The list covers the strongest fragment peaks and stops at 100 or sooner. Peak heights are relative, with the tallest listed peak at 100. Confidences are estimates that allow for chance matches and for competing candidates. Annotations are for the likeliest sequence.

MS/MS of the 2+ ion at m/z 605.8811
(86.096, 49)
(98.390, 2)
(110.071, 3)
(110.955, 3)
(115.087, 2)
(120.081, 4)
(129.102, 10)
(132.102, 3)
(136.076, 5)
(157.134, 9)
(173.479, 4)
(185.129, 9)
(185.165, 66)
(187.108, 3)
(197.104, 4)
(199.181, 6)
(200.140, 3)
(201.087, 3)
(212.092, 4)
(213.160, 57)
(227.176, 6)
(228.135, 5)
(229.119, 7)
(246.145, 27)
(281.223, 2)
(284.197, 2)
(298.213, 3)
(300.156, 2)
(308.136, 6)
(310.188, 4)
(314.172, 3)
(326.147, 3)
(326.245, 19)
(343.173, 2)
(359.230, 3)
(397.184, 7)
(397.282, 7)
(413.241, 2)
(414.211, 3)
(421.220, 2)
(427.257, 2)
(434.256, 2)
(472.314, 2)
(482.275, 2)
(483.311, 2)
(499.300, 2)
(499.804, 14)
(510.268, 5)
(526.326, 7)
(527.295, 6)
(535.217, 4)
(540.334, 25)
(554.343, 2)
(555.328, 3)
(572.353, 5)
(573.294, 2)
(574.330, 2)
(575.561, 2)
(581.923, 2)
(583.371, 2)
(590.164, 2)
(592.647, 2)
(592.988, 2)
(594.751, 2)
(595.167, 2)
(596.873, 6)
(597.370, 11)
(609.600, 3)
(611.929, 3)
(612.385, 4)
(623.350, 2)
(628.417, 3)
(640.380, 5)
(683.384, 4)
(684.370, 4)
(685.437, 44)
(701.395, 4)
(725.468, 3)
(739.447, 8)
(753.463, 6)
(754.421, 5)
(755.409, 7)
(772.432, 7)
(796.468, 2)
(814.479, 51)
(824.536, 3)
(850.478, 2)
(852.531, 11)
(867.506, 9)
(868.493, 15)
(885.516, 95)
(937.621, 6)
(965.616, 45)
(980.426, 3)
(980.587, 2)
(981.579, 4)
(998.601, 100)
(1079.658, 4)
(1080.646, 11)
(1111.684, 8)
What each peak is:
132.102	y1
246.145	y2
359.230	y3
472.314	y4
628.417	y5
685.437	y6
814.479	y7
885.516	y8
998.601	y9
499.804	y9²⁺
1111.684	y10
213.160	b2
326.245	b3
397.282	b4
526.326	b5
739.447	b7
852.531	b8
965.616	b9
483.311	b9²⁺
1079.658	b10
540.334	b10²⁺
228.135	y2-H2O
229.119	y2-NH3
796.468	y7-H2O
867.506	y8-H2O
868.493	y8-NH3
434.256	y8-H2O²⁺
980.587	y9-H2O
981.579	y9-NH3
185.165	a2
824.536	a8
937.621	a9
596.873	parent-H2O²⁺
597.370	parent-NH3²⁺
157.134	LA-CO internal
185.129	LA internal
199.181	LL-CO internal
201.087	AE internal
227.176	LL internal
298.213	LLA internal
314.172	LAE internal
343.173	EGR internal
414.211	AEGR internal
427.257	LLAE internal
86.096	imm. L/I
Candidates:
#1 VLLAEGRLLNL, 0.99
Chemical formula: C55H99N15O15; Calculated monoisotopic mass: 1209.7445 Da; Bond coverage: 10 of 10

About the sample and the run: organism=Homo sapiens. Sample preparation did not include digestion with a protease. These are HCD spectra acquired on Orbitrap Fusion.